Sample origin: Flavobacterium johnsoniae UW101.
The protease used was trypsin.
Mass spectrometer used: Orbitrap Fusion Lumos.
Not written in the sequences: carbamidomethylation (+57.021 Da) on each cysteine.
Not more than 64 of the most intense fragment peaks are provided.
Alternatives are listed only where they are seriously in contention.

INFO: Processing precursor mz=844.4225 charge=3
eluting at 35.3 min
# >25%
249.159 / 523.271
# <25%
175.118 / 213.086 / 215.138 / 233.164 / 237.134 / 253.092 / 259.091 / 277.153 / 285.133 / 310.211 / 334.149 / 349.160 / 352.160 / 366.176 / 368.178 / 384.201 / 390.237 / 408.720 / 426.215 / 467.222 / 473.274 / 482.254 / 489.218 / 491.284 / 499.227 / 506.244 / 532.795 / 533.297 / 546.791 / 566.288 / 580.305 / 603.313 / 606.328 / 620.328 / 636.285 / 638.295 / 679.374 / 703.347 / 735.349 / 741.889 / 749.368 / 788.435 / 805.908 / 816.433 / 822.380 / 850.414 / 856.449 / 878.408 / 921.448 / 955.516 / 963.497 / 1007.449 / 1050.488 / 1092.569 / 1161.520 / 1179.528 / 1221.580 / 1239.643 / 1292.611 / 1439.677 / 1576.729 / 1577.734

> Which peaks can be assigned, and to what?
175.12 y1
426.22 y3
523.27 y4
638.30 y5
735.35 y6
368.18 y6 2+
822.38 y7
921.45 y8
1050.49 y9
1179.53 y10
1292.61 y11
1439.68 y12
1576.73 y13
277.15 b2
390.24 b3
491.28 b4
856.45 b7
955.52 b8
1092.57 b9
546.79 b9 2+
1239.64 b10
620.33 b10 2+
805.91 b13 2+
506.24 y4-NH3
1161.52 y10-H2O
473.27 b4-H2O
249.16 a2
213.09 PD internal
215.14 LT internal
237.13 VH internal
253.09 HD internal
259.09 EE internal
285.13 HF internal
349.16 PNH internal
352.16 HDV internal
366.18 IHD internal
384.20 VHF internal
467.22 TIHD internal
489.22 HDVH internal
499.23 DVHF internal
1577.73 y13 iso1

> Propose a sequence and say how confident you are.
YLLTIHDVHFIEEVSPDPNHR (confidence 99%)

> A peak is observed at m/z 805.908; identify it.
The ion at m/z 805.908 is b13 2+, corresponding to the first 13 residues (YLLTIHDVHFIEE), charge 2+.

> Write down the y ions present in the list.
y1, y3, y4, y5, y6, y7, y8, y9, y10, y11, y12 and y13.

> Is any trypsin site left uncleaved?
Missed cleavages: none.

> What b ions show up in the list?
b2, b3, b4, b7, b8, b9, b10 and b13.